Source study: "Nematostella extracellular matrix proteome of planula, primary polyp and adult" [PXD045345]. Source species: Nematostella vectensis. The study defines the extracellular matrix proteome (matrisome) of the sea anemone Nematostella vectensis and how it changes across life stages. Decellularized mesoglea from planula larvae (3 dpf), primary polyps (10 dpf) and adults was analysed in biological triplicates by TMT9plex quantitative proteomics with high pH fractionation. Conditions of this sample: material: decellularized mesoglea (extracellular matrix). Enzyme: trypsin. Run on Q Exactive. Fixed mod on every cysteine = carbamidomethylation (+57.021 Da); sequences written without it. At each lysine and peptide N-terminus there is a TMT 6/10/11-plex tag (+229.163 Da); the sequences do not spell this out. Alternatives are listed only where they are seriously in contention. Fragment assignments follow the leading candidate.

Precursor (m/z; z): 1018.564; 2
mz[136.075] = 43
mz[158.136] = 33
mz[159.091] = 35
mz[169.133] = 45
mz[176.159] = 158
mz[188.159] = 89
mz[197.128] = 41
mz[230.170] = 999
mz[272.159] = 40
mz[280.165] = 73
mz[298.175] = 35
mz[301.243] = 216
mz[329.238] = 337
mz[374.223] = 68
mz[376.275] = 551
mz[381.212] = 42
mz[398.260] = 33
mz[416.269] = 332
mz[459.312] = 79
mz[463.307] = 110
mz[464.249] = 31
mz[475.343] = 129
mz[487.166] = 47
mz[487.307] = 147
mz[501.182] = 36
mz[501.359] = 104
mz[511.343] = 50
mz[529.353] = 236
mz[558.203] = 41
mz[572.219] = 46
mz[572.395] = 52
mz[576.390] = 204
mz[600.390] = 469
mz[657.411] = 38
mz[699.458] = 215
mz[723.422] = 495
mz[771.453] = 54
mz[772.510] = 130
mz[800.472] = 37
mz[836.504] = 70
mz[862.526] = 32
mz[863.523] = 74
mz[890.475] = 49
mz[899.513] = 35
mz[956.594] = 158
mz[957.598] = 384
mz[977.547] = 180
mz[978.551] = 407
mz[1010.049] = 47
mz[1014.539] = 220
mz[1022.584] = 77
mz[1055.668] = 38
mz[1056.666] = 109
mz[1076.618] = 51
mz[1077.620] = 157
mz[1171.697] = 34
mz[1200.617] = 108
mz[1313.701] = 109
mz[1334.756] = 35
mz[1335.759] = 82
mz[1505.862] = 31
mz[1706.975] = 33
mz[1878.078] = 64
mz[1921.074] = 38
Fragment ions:
376.275: y(1)
463.307: y(2)
723.422: y(4)
836.504: y(5)
1022.584: y(6)
374.223: b(2)
487.307: b(3)
600.390: b(4)
657.411: b(5)
771.453: b(6)
899.513: b(7)
1014.539: b(8)
1200.617: b(9)
1313.701: b(10)
459.312: a(3)
572.395: a(4)
1010.049: prec-NH3^2+
136.075: imm. Y
159.091: imm. W
230.170: whole tag
Top hit: SGILGNQDWLPYSK
How sure: 0.99
PTMs: only the fixed ones | Chemical formula: C88[13C]8H148N20[15N]2O26 | Calculated mass: 2035.1144 Da | Explained intensity: 45% | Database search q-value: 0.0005 | Precursor neutral mass: 2035.113 Da | Order not shown by the fragments: S1-G2, P11-Y12